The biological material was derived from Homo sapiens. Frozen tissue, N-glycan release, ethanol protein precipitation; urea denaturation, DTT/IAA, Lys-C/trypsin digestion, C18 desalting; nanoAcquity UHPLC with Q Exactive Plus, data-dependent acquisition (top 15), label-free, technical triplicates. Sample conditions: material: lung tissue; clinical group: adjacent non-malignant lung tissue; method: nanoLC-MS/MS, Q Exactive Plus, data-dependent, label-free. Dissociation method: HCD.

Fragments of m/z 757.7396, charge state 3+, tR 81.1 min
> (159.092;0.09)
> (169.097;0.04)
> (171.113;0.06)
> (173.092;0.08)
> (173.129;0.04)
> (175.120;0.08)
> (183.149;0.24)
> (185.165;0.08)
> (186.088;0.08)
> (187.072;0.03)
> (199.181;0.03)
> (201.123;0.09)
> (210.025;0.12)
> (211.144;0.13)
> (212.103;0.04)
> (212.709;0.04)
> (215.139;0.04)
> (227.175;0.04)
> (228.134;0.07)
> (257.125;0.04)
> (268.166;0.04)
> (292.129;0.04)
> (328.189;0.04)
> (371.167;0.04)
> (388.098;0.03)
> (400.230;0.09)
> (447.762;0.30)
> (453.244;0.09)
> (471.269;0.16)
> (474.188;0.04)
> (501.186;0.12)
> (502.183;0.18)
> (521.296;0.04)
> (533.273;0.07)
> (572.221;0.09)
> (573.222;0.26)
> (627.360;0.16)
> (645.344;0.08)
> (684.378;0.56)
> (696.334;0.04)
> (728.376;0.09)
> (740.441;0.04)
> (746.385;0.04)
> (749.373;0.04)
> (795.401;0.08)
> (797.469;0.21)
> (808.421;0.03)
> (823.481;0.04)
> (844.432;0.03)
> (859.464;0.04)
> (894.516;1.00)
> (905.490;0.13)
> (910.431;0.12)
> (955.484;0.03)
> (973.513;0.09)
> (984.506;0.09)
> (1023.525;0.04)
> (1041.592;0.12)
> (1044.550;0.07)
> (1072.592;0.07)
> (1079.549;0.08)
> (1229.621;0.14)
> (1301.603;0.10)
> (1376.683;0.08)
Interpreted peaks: y10+ 894.516, y8+ 684.378, y10++ 447.762, internal PL-CO 183.149, y9+ 797.469, y7+ 627.360, y5+ 471.269, b15+ 1229.621, internal PL 211.144, y11+ 1041.592, y4+ 400.230, b9-H2O+ 728.376, b12+ 973.513, internal GQ 186.088, y2+ 173.092, b16+ 1376.683, b13+ 1044.550, b6+ 533.273, internal GLG 228.134, internal GL 171.113, b9+ 746.385, y11++ 521.296, b10+ 859.464, b3+ 292.129, internal AGQ 257.125, internal PLG 268.166
Suggested sequence: YGAAGLGGVLGGAGQFPLGGVAARPG via the M+1 peak, probability 90%
Modified residues: none; Chemical formula: C102H160N30O29; Intensity explained: 60%; Bond coverage: 14 of 25; From protein: Elastin (ELN, P15502); Location: 739-764; Neutral mass: 2270.197 Da (M+1 peak)